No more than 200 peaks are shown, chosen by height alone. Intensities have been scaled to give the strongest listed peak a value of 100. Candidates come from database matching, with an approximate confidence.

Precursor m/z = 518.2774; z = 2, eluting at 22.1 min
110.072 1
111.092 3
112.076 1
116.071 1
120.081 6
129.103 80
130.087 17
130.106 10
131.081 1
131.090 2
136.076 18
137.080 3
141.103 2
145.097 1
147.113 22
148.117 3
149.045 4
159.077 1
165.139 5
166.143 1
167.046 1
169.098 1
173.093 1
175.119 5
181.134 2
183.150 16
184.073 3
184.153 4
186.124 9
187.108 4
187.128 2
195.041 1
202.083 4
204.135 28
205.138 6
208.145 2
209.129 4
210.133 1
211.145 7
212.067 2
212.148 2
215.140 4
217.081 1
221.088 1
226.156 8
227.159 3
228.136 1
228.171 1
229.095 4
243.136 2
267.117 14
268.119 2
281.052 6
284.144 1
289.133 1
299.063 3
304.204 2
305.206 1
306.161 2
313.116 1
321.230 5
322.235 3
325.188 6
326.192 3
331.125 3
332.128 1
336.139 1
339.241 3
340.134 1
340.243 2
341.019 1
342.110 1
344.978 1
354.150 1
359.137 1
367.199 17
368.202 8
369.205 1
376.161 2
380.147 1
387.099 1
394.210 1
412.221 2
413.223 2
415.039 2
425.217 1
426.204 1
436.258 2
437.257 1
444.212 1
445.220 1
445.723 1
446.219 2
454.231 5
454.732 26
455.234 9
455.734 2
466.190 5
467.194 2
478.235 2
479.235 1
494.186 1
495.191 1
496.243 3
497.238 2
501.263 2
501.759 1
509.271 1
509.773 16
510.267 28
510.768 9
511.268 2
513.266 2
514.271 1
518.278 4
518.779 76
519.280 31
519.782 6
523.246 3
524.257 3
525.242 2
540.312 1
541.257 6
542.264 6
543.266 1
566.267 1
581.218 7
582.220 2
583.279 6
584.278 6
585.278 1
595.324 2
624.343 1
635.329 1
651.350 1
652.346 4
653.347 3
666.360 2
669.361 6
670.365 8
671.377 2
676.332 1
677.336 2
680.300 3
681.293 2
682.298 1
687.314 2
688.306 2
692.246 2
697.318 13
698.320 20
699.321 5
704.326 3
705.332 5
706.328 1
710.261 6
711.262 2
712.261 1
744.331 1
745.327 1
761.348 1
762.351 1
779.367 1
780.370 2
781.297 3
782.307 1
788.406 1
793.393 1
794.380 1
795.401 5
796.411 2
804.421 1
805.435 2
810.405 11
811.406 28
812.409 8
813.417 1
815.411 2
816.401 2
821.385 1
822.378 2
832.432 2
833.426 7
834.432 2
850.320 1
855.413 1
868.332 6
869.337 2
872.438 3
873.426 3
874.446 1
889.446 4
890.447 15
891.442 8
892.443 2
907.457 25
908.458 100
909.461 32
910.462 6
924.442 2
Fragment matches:
m/z 147.113: y1
m/z 204.135: y2
m/z 367.199: y3
m/z 496.243: y4
m/z 583.279: y5
m/z 697.318: y6
m/z 810.405: y7
m/z 907.457: y8
m/z 454.231: y8++
m/z 226.156: b2
m/z 339.241: b3
m/z 540.312: b5
m/z 669.361: b6
m/z 889.446: b8
m/z 129.103: y1-H2O
m/z 130.087: y1-NH3
m/z 186.124: y2-H2O
m/z 187.108: y2-NH3
m/z 478.235: y4-H2O
m/z 445.723: y8-NH3++
m/z 208.145: b2-H2O
m/z 209.129: b2-NH3
m/z 321.230: b3-H2O
m/z 436.258: b4-NH3
m/z 651.350: b6-H2O
m/z 509.271: p-H2O++
m/z 518.278: p++
m/z 313.116: int(NSE-H2O)
m/z 325.188: int(PLN)
m/z 331.125: int(NSE)
m/z 380.147: int(SEY)
m/z 412.221: int(PLNS)
m/z 444.212: int(LNSE)
m/z 704.326: int(PLNSEY)
m/z 136.076: imm. Y
m/z 130.106: y1-H2O M+1
m/z 131.090: y1-NH3 M+1
m/z 137.080: imm. Y M+1
m/z 148.117: y1 M+1
m/z 187.128: y2-H2O M+1
m/z 205.138: y2 M+1
m/z 210.133: b2-NH3 M+1
m/z 227.159: b2 M+1
m/z 326.192: int(PLN) M+1
m/z 332.128: int(NSE) M+1
m/z 368.202: y3 M+1
m/z 369.205: y3 M+2
m/z 479.235: y4-H2O M+1
Best candidate: KPLNSEYGK (99%)
Mods: none
Chemical formula: C46H74N12O15
Precursor error: +0.6 ppm
Matched intensity: 33%
Backbone bonds with an ion: 8 of 8
Termini: one end was not made by the enzyme

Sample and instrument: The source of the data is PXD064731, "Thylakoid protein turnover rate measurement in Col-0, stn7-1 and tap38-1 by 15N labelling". The sample analysed here came from Arabidopsis thaliana. Recorded for this sample: strain: Col-0; genotype: wild type; treatment: 15N metabolic labelling. Digestion enzyme: trypsin. Which instrument and fragmentation? Orbitrap Exploris 240 and HCD.